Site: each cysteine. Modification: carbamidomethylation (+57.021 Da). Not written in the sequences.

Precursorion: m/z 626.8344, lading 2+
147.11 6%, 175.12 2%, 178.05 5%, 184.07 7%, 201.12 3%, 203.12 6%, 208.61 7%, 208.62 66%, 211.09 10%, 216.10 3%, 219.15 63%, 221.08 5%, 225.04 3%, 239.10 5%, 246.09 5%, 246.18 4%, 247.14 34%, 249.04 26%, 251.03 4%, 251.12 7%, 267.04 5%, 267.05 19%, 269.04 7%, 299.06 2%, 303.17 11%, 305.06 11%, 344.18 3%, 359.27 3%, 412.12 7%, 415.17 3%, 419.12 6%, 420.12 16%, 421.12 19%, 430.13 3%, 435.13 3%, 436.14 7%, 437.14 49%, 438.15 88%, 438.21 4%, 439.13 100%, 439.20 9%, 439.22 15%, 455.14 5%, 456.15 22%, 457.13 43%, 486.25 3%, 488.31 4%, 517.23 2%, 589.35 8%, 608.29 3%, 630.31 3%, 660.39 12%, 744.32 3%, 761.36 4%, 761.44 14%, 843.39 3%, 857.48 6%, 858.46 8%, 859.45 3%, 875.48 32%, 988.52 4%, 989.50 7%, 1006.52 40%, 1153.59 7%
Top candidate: VFMNTATELVK (firm)
PTMs: none
Formula: C56H93N13O17S
Calculated monoisotopic mass: 1251.6533 Da
Mass error: +0.7 ppm
Share of listed intensity explained: 28%
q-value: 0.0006
Observed mass: 1251.654 Da
Fragment assignments:
- y1, 147.11
- y2, 246.18
- y3, 359.27
- y4, 488.31
- y5, 589.35
- y6, 660.39
- y7, 761.44
- y8, 875.48
- y9, 1006.52
- y10, 1153.59
- b2, 247.14
- y8-H2O, 857.48
- y8-NH3, 858.46
- y9-H2O, 988.52
- y9-NH3, 989.50
- a2, 219.15
- TEL internal, 344.18

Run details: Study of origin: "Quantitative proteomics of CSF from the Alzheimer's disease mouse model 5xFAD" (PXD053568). Derived from Mus musculus. Digest: trypsin. Setup: Q Exactive HF, HCD.